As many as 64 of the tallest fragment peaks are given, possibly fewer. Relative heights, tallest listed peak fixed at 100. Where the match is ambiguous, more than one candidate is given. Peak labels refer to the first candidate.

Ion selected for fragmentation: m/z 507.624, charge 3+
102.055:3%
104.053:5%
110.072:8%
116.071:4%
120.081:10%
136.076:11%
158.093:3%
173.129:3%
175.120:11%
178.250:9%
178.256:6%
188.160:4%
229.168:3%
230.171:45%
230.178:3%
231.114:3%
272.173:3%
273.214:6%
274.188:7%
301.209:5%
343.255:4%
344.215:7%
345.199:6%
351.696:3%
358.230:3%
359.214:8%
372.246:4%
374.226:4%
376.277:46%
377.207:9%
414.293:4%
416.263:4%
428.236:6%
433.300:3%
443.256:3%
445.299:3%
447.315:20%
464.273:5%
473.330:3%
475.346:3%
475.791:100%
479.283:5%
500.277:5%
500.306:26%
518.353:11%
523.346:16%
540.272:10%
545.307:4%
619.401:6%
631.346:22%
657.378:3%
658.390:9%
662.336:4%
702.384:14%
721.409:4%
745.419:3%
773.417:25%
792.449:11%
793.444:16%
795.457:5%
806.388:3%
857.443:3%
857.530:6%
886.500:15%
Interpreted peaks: imm E = 102.06, imm M = 104.05, tag ion = 230.17, a1 = 273.21, b1 = 301.21, b2 = 372.25, y1 = 376.28, y2 = 447.32, b3 = 500.31, y3 = 518.35, y4 = 619.40, b4 = 631.35, b5 = 702.38, b6 = 773.42
First choice: (tmt)-AAQMAAETAAK(tmt)
P(correct): 0.99
Modifications: a TMT 6/10/11-plex tag on the N-terminus and a TMT 6/10/11-plex tag on K11 | Chemical formula: C59[13C]8H115N15[15N]2O20S | Theoretical neutral mass: 1519.8434 Da | Matched intensity: 38% | Cleavages seen: 10 of 10 | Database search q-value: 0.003 | Peptide ends: one end was not made by the enzyme

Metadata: Organism(s): Desulfitobacterium hafniense DCB-2. Sample details: strain: DCB-2; material: cells; extract: OFF-Gel peptide fraction; fraction: 06. The proteins underwent trypsin digestion. Fragment spectra were generated by HCD and measured on Orbitrap Fusion Lumos.